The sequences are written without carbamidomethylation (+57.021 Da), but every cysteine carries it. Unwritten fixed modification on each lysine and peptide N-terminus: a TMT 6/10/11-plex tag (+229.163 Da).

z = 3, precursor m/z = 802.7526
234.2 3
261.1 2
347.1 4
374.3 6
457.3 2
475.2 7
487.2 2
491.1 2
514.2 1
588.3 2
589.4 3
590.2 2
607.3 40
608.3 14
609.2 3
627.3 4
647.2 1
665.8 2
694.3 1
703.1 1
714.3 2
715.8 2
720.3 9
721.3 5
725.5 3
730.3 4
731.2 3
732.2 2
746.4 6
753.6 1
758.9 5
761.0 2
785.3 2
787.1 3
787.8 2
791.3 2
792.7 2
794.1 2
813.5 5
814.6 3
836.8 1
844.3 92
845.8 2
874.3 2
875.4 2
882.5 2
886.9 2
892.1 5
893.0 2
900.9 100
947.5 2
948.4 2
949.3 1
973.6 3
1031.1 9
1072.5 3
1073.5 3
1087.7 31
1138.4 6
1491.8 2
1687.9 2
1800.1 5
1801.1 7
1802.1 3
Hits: {"GQVLSVCVEEENIIPYITN": 0.90}
Monoisotopic mass: 2405.2351 Da | Precursor error: +0.4 ppm | Bond coverage: 10 of 18 | From protein: Clathrin heavy chain 1 (CLTC, Q00610) | Location: 322-340 | Taxon: Homo sapiens | Neutral mass: 2405.236 Da | Peptide ends: one end was not made by the enzyme
Fragment assignments: y2+ (234.2); y3+ (347.1); y5+ (607.3); y6+ (720.3); b4+ (627.3); b5+ (714.3); b6+ (813.5); b7+ (973.6); b8+ (1072.5); b11++ (730.3); b13++ (844.3); b14+ (1800.1); b14++ (900.9); y5-H2O+ (589.4); y5+ 13C (608.3); b6+ 13C (814.6); b14+ 13C (1801.1)

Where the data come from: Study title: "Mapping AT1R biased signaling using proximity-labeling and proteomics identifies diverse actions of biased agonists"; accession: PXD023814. Species: Homo sapiens. Sample conditions: material: cells (streptavidin-enriched proximity-labeled proteins); genotype: doxycycline-inducible AT1R-APEX overexpression; extract: biotin-streptavidin enrichment; method: TMT multiplexed labeling, Orbitrap. Enzyme used for proteolysis: trypsin. The fragmentation method was CID. Fragment m/z values are accurate only to about 0.5.